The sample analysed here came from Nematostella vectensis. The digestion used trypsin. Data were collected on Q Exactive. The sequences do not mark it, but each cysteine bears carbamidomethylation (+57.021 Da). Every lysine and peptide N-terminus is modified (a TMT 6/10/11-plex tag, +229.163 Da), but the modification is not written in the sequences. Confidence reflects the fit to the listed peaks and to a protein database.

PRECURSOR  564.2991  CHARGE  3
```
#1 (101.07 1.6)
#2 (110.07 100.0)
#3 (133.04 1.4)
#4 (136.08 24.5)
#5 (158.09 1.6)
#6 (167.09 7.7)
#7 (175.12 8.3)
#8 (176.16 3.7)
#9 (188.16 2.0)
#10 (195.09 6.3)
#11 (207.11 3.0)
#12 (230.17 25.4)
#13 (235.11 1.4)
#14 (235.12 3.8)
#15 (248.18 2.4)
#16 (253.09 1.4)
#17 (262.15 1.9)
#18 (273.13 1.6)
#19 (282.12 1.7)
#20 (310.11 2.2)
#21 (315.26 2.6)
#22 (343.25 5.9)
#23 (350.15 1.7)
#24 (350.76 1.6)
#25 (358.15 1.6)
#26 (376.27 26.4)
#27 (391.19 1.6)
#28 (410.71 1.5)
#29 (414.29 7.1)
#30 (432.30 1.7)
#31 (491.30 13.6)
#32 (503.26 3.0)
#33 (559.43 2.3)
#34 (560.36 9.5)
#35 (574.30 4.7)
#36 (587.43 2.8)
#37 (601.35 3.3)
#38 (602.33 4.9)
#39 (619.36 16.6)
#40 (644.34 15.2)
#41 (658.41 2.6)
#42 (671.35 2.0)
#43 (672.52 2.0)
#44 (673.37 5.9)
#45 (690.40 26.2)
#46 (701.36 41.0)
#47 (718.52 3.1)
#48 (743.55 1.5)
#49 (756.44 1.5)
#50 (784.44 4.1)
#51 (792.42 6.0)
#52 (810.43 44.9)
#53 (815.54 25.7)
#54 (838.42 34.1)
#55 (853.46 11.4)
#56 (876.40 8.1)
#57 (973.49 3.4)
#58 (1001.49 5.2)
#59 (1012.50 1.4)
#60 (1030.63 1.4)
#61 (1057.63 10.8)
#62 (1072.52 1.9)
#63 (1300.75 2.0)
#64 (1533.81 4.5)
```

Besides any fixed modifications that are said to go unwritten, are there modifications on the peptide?
Yes, deamidation on N3.

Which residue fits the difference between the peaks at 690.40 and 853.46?
The spacing comes out at 163.06. That corresponds to tyrosine (Y), residue mass 163.06.

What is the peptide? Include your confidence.
LAN[+0.9840]DGHYAQDK
Match probability: 0.95

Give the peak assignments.
101.07 = imm(Q), 110.07 = imm(H), 136.08 = imm(Y), 167.09 = internal GH-28, 195.09 = internal GH, 207.11 = internal YA-28, 230.17 = cleaved tag, 235.11 = internal YA, 310.11 = internal DGH, 315.26 = a1, 343.25 = b1, 358.15 = internal GHY, 376.27 = y1, 410.71 = b6-18^2, 414.29 = b2, 491.30 = y2, 601.35 = y3-18, 602.33 = y3-17, 619.36 = y3, 644.34 = b4, 673.37 = y4-17, 690.40 = y4, 701.36 = b5, 810.43 = a6, 838.42 = b6, 853.46 = y5, 973.49 = y6-17, 1001.49 = b7, 1072.52 = b8

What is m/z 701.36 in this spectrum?
m/z 701.36 is labelled b5, which refers to the first 5 residues (LANDG), charge 1+.